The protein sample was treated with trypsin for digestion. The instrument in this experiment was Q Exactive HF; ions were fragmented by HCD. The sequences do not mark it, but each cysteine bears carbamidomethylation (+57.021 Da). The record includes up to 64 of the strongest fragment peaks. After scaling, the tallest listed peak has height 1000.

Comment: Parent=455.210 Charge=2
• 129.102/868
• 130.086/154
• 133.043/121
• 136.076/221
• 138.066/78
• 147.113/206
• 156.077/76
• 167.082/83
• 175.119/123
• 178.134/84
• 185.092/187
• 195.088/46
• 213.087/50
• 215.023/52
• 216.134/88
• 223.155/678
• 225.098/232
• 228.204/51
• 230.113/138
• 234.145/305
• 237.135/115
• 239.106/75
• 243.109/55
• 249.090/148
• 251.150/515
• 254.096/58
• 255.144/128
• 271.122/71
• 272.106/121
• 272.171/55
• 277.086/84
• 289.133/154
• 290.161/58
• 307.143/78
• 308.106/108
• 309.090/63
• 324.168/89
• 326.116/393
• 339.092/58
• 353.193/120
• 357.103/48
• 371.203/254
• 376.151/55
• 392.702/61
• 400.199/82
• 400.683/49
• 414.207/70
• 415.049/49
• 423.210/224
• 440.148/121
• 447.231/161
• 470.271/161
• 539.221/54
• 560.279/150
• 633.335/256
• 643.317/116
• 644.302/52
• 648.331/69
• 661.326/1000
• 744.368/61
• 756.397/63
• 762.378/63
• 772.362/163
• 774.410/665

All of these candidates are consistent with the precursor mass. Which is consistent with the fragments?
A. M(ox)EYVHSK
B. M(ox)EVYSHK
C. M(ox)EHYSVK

Option A. Matched fragment ions of the b and y series: 9 for A, 7 for B and 4 for C.

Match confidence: 99%
What each peak is: 129.102 [y1-18] | 130.086 [y1-17] | 136.076 [immonium Y] | 147.113 [y1] | 213.087 [b2-64] | 216.134 [y2-18] | 234.145 [y2] | 249.090 [a2] | 277.086 [b2] | 324.168 [int VHS] | 353.193 [y3-18] | 371.203 [y3] | 376.151 [b3-64] | 400.199 [int YVH] | 423.210 [prec-64^2] | 440.148 [b3] | 470.271 [y4] | 539.221 [b4] | 633.335 [y5] | 744.368 [y6-18] | 762.378 [y6]